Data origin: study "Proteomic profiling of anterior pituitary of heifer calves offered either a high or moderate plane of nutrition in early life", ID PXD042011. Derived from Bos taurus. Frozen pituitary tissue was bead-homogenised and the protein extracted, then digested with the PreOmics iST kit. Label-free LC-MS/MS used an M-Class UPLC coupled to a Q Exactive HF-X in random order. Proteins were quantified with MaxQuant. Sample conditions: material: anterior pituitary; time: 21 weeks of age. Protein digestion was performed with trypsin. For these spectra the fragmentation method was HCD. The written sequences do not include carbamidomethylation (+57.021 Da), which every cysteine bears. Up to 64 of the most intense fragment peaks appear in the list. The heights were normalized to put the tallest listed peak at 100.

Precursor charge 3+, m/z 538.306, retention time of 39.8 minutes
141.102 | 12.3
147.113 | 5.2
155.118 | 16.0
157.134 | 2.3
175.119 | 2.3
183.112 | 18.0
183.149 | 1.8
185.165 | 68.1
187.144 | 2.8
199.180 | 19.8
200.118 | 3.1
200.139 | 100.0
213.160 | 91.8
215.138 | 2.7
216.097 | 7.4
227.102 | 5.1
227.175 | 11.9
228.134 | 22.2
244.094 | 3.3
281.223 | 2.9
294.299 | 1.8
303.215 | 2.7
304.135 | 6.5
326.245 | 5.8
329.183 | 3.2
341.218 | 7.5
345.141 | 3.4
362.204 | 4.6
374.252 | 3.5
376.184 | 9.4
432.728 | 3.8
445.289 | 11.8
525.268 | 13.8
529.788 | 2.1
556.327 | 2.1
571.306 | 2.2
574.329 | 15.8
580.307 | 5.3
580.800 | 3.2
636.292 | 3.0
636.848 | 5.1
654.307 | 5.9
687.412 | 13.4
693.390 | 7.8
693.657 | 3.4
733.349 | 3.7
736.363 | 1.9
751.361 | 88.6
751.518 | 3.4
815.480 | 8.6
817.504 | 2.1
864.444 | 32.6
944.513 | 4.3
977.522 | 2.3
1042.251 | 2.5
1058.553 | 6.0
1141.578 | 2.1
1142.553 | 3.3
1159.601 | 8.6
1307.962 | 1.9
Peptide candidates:
1) NILLTNEQLEAARK: 0.99
Modifications: none; Bonds covered: 12 of 13; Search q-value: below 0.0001; Organism: Bos taurus; Residues the ladder does not order: N1-I2
Ions assigned:
m/z 147.113: y1
m/z 200.139: a2
m/z 228.134: b2
m/z 303.215: y2
m/z 329.183: int LTN
m/z 341.218: b3
m/z 345.141: int TNE
m/z 374.252: y3
m/z 445.289: y4
m/z 529.788: y9^2
m/z 556.327: y5-H2O
m/z 571.306: y10-H2O^2
m/z 574.329: y5
m/z 580.307: y10^2
m/z 636.848: y11^2
m/z 687.412: y6
m/z 693.390: y12^2
m/z 815.480: y7
m/z 944.513: y8
m/z 1058.553: y9
m/z 1141.578: y10-H2O
m/z 1159.601: y10